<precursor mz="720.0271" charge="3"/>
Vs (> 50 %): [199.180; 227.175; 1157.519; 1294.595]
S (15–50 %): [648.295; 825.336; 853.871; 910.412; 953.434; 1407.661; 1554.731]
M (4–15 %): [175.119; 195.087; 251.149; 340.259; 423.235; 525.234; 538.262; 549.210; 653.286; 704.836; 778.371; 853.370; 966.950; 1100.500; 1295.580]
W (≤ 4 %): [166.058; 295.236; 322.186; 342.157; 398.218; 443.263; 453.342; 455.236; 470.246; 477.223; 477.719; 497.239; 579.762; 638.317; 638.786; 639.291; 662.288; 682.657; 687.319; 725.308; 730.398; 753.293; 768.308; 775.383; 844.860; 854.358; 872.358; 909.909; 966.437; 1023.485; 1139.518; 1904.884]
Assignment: ILLLC(triox)FIHGFKGDDDTFR
Estimated probability: 0.90
Alternative assignments: none found
Modified residues: trioxidation on C5; Formula: C98H148N24O29S; Monoisotopic mass: 2157.0565 Da; Cleavages seen: 15 of 17; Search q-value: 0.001; Source protein: DUF676 domain-containing protein (SMACR_07853, A0A8S8ZFI6); Residues: 5-22; Species: Sordaria macrospora; Measured neutral mass: 2157.059 Da; Order not fixed by the main ion series: I7-H8
Fragment assignments: 175.119 y1, 322.186 y2, 423.235 y3, 538.262 y4, 653.286 y5, 768.308 y6, 825.336 y7, 953.434 y8, 477.223 y8++, 1100.500 y9, 1157.519 y10, 1407.661 y12, 1554.731 y13, 853.370 y14++, 909.909 y15++, 227.175 b2, 340.259 b3, 453.342 b4, 1139.518 y10-H2O, 638.786 y11-H2O++, 844.860 y14-NH3++, 199.180 a2, 195.087 int(HG), 251.149 int(IH), 342.157 int(HGF), 398.218 int(FIH), 455.236 int(FIHG), 525.234 int(LLC(triox)F), 549.210 int(C(triox)FIH)

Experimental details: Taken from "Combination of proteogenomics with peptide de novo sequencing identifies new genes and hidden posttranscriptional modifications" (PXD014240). This one is from Sordaria macrospora. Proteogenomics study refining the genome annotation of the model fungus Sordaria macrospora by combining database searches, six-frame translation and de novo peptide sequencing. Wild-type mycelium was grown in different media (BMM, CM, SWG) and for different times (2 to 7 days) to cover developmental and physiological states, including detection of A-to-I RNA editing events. Experimental condition: strain: R19027 (wild type); genotype: wild type; genome: PRJNA391581; material: mycelium; time: 7 days; medium: BMM liquid medium; method: trypsin digestion, pH 8. Proteins were subjected to digestion with trypsin.